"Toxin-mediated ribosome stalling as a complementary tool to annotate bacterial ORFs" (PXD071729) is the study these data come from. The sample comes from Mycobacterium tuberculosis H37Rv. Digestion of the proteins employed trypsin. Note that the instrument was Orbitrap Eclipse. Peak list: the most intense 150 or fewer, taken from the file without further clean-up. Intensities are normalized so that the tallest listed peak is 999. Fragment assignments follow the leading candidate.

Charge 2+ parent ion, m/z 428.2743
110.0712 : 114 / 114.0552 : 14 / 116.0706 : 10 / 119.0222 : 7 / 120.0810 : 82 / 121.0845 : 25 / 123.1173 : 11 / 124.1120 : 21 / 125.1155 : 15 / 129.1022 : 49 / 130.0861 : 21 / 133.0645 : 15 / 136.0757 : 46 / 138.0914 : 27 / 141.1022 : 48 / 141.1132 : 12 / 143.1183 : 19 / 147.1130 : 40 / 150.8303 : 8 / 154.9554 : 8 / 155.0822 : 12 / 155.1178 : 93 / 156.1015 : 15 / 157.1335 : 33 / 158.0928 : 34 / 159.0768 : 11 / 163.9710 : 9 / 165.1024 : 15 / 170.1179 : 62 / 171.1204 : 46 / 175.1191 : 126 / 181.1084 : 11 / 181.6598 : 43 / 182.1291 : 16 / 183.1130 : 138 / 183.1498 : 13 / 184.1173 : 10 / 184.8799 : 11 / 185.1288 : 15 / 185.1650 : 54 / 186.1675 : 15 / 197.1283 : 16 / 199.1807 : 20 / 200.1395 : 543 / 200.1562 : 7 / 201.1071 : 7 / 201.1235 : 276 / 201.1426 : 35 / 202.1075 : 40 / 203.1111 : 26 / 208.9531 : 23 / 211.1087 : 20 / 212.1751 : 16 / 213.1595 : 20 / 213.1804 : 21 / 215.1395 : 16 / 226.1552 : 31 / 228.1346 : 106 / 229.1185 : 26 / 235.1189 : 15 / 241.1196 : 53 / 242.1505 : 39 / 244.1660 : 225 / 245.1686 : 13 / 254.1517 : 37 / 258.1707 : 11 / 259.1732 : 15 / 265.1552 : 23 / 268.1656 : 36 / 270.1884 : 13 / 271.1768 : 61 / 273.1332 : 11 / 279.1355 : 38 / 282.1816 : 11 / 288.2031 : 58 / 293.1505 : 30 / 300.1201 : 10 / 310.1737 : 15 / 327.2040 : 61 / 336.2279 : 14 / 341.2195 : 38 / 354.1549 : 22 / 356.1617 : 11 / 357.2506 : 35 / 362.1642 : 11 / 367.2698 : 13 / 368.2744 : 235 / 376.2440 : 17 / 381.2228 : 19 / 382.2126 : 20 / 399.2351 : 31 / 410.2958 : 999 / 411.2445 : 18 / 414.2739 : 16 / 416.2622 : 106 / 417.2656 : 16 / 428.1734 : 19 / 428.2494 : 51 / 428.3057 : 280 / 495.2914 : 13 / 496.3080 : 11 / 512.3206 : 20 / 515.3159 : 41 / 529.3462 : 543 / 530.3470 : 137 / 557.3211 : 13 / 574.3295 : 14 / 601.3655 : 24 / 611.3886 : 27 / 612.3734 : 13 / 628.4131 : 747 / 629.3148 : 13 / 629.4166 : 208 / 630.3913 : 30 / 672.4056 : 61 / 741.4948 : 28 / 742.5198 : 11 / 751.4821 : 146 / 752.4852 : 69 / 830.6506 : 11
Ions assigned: 175.1191 is y1 +R, 288.2031 is y2 +I, 416.2622 is y3 +Q, 529.3462 is y4 +L, 628.4131 is y5 +V, 741.4948 is y6 +L, 228.1346 is b2 +NL, 327.2040 is b3 +V, 158.0928 is y1-NH3, 271.1768 is y2-NH3, 399.2351 is y3-NH3, 512.3206 is y4-NH3, 611.3886 is y5-NH3, 211.1087 is b2-NH3, 310.1737 is b3-NH3, 200.1395 is a2, 341.2195 is internal VLQ, 417.2656 is y3 isotope, 530.3470 is y4 isotope, 629.4166 is y5 isotope
Ranking:
  NLVLQIR, probability 99%
Modifications: none
Chemical formula: C38H70N12O10
Theoretical neutral mass: 854.5338 Da
Error: +0.3 ppm
Cleavages seen: 6 of 6
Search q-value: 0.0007
Protein: Transcriptional regulator BlaI (blaI, P9WMJ5)
Residues: 56-62
Species: Mycobacterium tuberculosis
Order not fixed by the main ion series: none